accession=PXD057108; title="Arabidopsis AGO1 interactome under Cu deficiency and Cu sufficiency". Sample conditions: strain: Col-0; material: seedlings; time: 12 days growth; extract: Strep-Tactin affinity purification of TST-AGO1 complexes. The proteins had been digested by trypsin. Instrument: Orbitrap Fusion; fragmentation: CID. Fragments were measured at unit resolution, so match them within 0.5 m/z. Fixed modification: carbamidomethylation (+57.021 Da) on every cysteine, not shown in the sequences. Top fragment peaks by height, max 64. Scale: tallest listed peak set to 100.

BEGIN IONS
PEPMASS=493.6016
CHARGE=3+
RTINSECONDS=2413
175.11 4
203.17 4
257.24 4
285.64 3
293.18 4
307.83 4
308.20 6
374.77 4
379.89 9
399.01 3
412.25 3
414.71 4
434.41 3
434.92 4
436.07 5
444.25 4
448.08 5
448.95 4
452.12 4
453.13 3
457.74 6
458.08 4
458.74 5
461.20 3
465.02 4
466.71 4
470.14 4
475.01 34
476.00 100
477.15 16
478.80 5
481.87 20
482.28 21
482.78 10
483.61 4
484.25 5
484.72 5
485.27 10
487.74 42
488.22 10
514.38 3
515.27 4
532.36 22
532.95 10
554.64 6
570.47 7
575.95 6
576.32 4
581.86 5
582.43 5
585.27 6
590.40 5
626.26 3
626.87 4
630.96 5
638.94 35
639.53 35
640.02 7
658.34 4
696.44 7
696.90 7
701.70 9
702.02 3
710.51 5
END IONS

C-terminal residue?
K, that is, lysine.

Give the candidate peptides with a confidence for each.
SDNVVHIEPVLEK
P(correct): 99%

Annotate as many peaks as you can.
- 175.11: a2
- 203.17: b2
- 487.74: precursor-H2O+++
- 488.22: y4
- 515.27: b5
- 532.36: y9++
- 585.27: y5
- 638.94: y11++

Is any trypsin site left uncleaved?
None present.

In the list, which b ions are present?
b2 and b5.

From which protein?
Peroxisomal ATPase PEX1 (PEX1, Q9FNP1), residues 519 to 531 (other genes whose proteins hold it: 3).

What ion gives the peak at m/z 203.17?
The ion observed at m/z 203.17 is b2. It represents the first 2 residues (SD), charge 1+.